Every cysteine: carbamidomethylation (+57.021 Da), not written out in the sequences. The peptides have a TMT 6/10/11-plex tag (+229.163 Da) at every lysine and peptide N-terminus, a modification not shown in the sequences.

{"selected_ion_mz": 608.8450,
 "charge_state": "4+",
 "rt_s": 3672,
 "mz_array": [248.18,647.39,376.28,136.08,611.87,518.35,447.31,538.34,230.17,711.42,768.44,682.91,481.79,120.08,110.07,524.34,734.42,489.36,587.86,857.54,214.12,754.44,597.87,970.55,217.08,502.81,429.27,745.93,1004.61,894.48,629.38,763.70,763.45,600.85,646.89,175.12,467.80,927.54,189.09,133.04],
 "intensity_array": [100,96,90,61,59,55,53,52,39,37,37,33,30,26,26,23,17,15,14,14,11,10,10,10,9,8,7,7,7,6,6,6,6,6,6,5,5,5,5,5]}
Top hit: KFNNLFAAGNYSEAAK [99%]
Chemical formula: C103[13C]12H177N24[15N]3O30; Calculated monoisotopic mass: 2431.3468 Da; Mass error: +1.7 ppm; Share of listed intensity explained: 70%; Precursor neutral mass: 2431.351 Da; Order not shown by the fragments: K1-N4
Peak labels: 647.39 -> y4, 376.28 -> y1, 136.08 -> Imm-Y, 611.87 -> b6(2+), 518.35 -> y3, 447.31 -> y2, 538.34 -> b5(2+), 230.17 -> whole tag, 711.42 -> b9(2+), 768.44 -> b10(2+), 682.91 -> b8(2+), 481.79 -> b4(2+), 120.08 -> Imm-F, 734.42 -> y5, 217.08 -> int SE, 629.38 -> y4-18, 189.09 -> int SE-28

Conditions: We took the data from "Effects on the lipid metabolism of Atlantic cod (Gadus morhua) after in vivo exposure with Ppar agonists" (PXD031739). Species: Gadus morhua. Experimental condition: material: liver. Proteolysis: trypsin. Spectra from Q Exactive, fragmentation method HCD.